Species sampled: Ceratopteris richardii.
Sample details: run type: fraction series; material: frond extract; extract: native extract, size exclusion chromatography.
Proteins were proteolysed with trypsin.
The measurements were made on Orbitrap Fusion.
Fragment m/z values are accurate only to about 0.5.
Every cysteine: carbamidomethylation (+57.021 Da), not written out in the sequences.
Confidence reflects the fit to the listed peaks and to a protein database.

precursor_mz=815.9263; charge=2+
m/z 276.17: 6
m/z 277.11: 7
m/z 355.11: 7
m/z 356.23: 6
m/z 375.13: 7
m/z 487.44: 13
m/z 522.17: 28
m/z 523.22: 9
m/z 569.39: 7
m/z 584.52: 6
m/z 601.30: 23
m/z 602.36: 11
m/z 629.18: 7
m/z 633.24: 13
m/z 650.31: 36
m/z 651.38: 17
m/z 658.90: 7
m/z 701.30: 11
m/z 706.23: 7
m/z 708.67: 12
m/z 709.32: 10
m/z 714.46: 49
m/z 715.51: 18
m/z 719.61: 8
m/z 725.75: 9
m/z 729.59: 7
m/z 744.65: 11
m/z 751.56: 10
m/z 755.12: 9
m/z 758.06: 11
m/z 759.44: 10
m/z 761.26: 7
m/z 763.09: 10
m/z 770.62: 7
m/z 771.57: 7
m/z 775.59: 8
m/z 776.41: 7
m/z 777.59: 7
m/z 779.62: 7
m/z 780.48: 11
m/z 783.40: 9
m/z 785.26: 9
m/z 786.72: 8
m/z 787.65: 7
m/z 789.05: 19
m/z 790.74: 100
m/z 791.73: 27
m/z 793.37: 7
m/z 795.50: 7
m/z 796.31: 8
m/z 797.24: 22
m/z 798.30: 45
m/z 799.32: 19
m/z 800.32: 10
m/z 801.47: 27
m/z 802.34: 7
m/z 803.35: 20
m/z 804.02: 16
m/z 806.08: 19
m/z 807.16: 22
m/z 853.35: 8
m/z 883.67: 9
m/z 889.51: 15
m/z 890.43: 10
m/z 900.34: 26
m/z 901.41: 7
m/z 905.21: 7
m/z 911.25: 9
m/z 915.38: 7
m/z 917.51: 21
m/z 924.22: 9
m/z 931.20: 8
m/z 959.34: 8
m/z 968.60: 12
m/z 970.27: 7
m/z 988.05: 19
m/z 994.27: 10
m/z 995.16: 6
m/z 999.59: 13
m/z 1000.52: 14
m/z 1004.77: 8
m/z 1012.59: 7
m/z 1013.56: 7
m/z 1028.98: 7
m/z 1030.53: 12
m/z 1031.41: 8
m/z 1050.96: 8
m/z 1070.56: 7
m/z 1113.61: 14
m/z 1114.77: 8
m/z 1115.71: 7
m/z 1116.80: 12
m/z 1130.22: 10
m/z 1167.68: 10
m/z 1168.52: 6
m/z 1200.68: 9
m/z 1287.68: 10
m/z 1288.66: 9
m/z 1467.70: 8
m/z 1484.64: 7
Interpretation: VDESSNWVLNNILK [0.99]
Calculated mass: 1629.8362 Da | Error: +1.1 ppm | Cleavages seen: 8 of 13 | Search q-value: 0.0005 | Neutral mass: 1629.838 Da | Order taken from the database: V1-E3, W7-V8, N11-L13
Annotated peaks: 487.44 y4; 601.30 y5; 602.36 y5 13C; 714.46 y6; 715.51 y6 13C; 795.50 y7-18; 807.16 precursor-18^2; 900.34 b8-17; 901.41 b8-17 13C; 917.51 b8; 999.59 y8; 1012.59 b9-18; 1030.53 b9; 1031.41 b9 13C; 1113.61 y9; 1114.77 y9 13C; 1200.68 y10; 1287.68 y11; 1288.66 y11 13C; 1467.70 b13-17; 1484.64 b13